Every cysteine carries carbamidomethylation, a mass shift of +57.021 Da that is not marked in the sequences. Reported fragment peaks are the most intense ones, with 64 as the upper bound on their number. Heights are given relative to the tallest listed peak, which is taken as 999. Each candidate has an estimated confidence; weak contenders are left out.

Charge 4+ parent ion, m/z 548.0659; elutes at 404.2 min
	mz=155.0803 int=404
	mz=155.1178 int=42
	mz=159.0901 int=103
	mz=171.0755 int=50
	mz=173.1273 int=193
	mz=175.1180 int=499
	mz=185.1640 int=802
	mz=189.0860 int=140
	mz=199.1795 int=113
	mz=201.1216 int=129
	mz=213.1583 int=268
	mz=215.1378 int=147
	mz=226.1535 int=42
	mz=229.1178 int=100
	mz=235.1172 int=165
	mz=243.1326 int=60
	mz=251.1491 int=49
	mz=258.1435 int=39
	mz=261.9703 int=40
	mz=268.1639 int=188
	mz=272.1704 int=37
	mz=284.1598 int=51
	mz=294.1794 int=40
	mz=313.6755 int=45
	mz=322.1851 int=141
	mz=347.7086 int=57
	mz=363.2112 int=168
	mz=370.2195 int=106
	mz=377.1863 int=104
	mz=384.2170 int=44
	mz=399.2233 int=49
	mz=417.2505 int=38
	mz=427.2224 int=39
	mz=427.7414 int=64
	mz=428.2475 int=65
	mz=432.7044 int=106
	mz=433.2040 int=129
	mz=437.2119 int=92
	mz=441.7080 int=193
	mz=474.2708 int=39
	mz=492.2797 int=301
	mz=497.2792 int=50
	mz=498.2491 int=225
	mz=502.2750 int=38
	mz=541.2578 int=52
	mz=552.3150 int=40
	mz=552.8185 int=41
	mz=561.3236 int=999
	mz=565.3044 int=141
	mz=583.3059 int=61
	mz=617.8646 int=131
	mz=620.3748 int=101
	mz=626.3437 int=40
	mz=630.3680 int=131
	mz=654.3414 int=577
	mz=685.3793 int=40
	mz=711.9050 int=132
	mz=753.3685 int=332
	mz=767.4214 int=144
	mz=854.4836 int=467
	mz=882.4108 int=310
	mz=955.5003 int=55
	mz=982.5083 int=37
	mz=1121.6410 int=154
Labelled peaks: 294.18 [y2]; 492.28 [y4]; 620.37 [y5]; 854.48 [y7]; 427.74 [y7^2]; 1121.64 [y10]; 561.32 [y10^2]; 617.86 [y11^2]; 711.91 [y13^2]; 541.26 [b5]; 654.34 [b6]; 767.42 [b7]; 384.22 [b7^2]; 955.50 [b9]; 474.27 [y4-H2O]; 552.32 [y10-H2O^2]; 626.34 [a6]; 268.16 [int LPG]; 363.21 [int PHK]; 399.22 [int TSLP]; 502.28 [int PGLPH]; 583.31 [int PKEDL]; 630.37 [int PGLPHK]; 428.25 [y7^2 M+1]; 552.82 [y10-H2O^2 M+1]
Sequence: APKEDLITSLPGLPHKPTFK - 0.90
Formula: C102H165N25O28
Mass error: +4.1 ppm
Bonds covered: 9 of 19
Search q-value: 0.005
From protein: Carboxypeptidase (TRIADDRAFT_51073, B3SBA2)
Position in protein: 9-28
Measured neutral mass: 2188.234 Da
Stretches of unproven order: A1-D5, T8-S9, P11-L13, P14-H15, P17-T18, F19-K20

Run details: This one is from Trichoplax sp. H2. Metaproteomics of whole Trichoplax H2 animals hosting two intracellular bacterial symbionts. Pooled samples of 10 or 30 individuals were analysed to characterise symbiont physiology. No experimental contrast between conditions is designed. Recorded for this sample: material: whole animals. The protease here was trypsin. Instrument and fragmentation method: Q Exactive, HCD.